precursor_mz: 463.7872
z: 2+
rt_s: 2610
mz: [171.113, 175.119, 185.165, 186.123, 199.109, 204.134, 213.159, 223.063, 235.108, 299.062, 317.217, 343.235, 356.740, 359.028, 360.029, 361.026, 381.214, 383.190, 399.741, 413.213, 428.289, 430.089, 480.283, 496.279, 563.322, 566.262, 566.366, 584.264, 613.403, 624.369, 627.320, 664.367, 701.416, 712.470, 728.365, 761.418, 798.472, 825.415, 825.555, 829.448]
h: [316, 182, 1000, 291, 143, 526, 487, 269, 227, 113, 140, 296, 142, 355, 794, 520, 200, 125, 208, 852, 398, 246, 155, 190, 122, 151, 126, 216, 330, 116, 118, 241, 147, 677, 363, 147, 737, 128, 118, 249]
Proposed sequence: KPGDILVGK [75%]
Assignments: 186.123 y2-H2O+; 204.134 y2+; 399.741 y8++; 624.369 b6+; 701.416 y7+; 798.472 y8+

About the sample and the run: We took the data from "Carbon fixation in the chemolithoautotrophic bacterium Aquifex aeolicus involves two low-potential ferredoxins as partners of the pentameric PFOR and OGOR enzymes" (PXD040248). This one is from Aquifex aeolicus. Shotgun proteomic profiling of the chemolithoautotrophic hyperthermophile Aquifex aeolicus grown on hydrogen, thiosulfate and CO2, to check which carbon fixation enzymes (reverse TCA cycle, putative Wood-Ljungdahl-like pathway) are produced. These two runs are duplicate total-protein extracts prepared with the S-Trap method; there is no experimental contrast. Sample details: strain: VF5; material: cells; medium: SME mineral medium with thiosulfate under H2/CO2; time: late exponential phase; extract: total protein extract (5% SDS), S-Trap digestion. The peptides come from proteins digested with trypsin. Precursors were fragmented using HCD; instrument: Q Exactive.